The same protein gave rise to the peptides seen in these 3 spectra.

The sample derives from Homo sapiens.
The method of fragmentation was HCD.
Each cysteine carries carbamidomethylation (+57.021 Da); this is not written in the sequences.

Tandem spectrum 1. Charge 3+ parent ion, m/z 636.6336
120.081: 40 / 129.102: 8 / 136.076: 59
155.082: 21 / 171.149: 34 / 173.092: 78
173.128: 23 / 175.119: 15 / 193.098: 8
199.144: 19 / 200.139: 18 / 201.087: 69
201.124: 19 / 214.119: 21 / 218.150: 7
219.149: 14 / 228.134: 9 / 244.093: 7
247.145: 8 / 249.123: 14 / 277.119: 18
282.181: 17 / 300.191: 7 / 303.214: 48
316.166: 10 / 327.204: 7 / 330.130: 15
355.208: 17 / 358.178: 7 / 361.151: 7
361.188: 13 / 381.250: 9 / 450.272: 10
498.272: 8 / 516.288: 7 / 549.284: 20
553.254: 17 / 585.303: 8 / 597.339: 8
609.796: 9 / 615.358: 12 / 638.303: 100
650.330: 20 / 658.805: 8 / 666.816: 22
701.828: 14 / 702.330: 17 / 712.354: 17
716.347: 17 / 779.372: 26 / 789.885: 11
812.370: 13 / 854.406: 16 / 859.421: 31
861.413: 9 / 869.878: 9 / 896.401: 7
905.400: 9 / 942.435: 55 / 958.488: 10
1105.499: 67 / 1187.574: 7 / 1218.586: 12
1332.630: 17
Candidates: {"AEEFVNIYYETMDKR": "confident"}
Peak annotations:
mz,ion
175.119,y1 +R
303.214,y2 +K
549.284,y4 +MD
650.330,y5 +T
779.372,y6 +E
942.435,y7 +Y
1105.499,y8 +Y
553.254,y8^2+
1218.586,y9 +I
609.796,y9^2+
1332.630,y10 +N
666.816,y10^2+
716.347,y11^2+ +V
789.885,y12^2+ +F
854.406,y13^2+ +E
201.087,b2 +AE
330.130,b3 +E
173.092,a2
200.139,internal NI-CO
214.119,internal VN
219.149,internal FV-CO
228.134,internal NI
247.145,internal FV
249.123,internal EF-CO
277.119,internal EF
327.204,internal VNI
361.188,internal FVN
120.081,imm. F
136.076,imm. Y

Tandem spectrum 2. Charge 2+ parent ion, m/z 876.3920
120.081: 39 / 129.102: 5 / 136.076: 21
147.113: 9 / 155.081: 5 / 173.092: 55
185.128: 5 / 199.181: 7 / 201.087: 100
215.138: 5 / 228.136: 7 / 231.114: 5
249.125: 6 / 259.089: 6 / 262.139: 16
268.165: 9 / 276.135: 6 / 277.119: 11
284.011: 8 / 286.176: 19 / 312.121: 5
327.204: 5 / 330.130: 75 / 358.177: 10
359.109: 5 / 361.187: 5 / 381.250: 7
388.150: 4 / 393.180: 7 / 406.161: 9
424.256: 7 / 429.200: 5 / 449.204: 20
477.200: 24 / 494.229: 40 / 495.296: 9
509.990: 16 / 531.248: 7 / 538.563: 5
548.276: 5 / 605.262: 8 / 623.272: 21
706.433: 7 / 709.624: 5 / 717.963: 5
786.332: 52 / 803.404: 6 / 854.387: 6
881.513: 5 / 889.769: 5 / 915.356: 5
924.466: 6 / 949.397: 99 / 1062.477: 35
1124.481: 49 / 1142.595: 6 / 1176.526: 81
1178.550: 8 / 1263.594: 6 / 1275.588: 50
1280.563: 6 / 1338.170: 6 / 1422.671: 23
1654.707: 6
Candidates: {"AEEFVNIYYETMDK": "confident"}
Peak annotations:
mz,ion
147.113,y1 +K
262.139,y2 +D
393.180,y3 +M
494.229,y4 +T
623.272,y5 +E
786.332,y6 +Y
949.397,y7 +Y
1062.477,y8 +I
1176.526,y9 +N
1275.588,y10 +V
1422.671,y11 +F
201.087,b2 +AE
330.130,b3 +E
477.200,b4 +F
803.404,b7 +VNI
129.102,y1-H2O
605.262,y5-H2O
312.121,b3-H2O
173.092,a2
449.204,a4
228.136,internal NI
249.125,internal EF-CO
277.119,internal EF
327.204,internal VNI
361.187,internal FVN
388.150,internal EEF-H2O
406.161,internal EEF
120.081,imm. F
136.076,imm. Y

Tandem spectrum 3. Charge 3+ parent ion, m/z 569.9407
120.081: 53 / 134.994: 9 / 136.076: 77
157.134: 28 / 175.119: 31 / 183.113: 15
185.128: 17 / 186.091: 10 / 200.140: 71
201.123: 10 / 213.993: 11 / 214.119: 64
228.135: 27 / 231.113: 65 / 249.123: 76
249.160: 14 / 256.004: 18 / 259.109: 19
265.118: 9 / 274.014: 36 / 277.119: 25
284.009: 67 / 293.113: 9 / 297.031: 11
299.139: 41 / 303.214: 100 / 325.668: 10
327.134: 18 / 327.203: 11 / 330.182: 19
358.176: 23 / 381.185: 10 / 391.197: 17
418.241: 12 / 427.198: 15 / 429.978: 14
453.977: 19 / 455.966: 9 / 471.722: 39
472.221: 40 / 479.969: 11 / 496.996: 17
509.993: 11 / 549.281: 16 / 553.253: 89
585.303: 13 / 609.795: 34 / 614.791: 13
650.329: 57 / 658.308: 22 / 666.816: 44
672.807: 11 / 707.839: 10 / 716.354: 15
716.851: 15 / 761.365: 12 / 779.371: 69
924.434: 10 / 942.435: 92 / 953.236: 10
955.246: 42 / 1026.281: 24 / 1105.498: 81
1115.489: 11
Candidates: {"EFVNIYYETMDKR": "confident"}
Peak annotations:
mz,ion
175.119,y1 +R
303.214,y2 +K
418.241,y3 +D
549.281,y4 +M
650.329,y5 +T
325.668,y5^2+
779.371,y6 +E
942.435,y7 +Y
471.722,y7^2+
1105.498,y8 +Y
553.253,y8^2+
609.795,y9^2+ +I
666.816,y10^2+ +N
716.354,y11^2+ +V
277.119,b2 +EF
761.365,y6-H2O
381.185,y6-H2O^2+
658.308,y10-NH3^2+
707.839,y11-NH3^2+
259.109,b2-H2O
358.176,b3-H2O
472.221,b4-H2O
585.303,b5-H2O
249.123,a2
200.140,internal NI-CO
214.119,internal VN
228.135,internal NI
265.118,internal YE-CO
293.113,internal YE
299.139,internal YY-CO
327.134,internal YY
327.203,internal VNI
391.197,internal NIY
120.081,imm. F
136.076,imm. Y
716.851,y11^2+ iso1

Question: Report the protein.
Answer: NTF2-related export protein 2 (NXT2, Q9NPJ8).

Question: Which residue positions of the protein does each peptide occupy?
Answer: AEEFVNIYYETMDK (18-31), AEEFVNIYYETMDKR (18-32), EFVNIYYETMDKR (20-32).

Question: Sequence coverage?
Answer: 15 of 142 residues covered (11%).